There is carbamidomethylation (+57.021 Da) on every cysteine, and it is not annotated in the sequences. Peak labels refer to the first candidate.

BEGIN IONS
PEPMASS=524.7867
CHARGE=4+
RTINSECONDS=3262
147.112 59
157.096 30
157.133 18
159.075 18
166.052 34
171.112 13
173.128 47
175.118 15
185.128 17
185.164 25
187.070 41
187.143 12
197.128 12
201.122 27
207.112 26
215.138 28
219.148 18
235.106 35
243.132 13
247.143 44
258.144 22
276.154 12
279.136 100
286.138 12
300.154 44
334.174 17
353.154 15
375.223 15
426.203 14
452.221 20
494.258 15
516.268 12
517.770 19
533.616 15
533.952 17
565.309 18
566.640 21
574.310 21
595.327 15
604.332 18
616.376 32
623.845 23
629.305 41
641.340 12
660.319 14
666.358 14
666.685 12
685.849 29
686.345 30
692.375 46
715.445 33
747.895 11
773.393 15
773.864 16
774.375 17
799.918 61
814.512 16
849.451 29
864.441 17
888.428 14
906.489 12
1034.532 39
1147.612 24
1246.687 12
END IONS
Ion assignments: 147.112 [y1], 276.154 [y2], 375.223 [y3], 1034.532 [y9], 517.770 [y9(2+)], 1147.612 [y10], 574.310 [y10(2+)], 1246.687 [y11], 623.845 [y11(2+)], 692.375 [y12(2+)], 799.918 [y14(2+)], 533.616 [y14(3+)], 849.451 [y15(2+)], 566.640 [y15(3+)], 604.332 [y16(3+)], 666.358 [y18(3+)], 157.096 [b2], 286.138 [b3], 565.309 [y10-H2O(2+)], 747.895 [y13-NH3(2+)], 258.144 [a3], 300.154 [GEL internal], 353.154 [SQH internal], 452.221 [VSQH internal], 660.319 [PRPHGD internal], 533.952 [y14(3+) 13C]
Ranked matches:
1. VGELVSQHVIPRPHGDVEK - very high
Mods: none; Theoretical neutral mass: 2095.1174 Da; Mass error: +0.1 ppm; Bonds covered: 12 of 18; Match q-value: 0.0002; Precursor neutral mass: 2095.118 Da

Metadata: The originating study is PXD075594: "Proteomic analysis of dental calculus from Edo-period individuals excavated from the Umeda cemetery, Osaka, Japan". Recorded for this sample: organism: Homo sapiens; material: dental calculus (archaeological). Enzyme used for proteolysis: trypsin. Run on Q Exactive Plus, fragmented with HCD.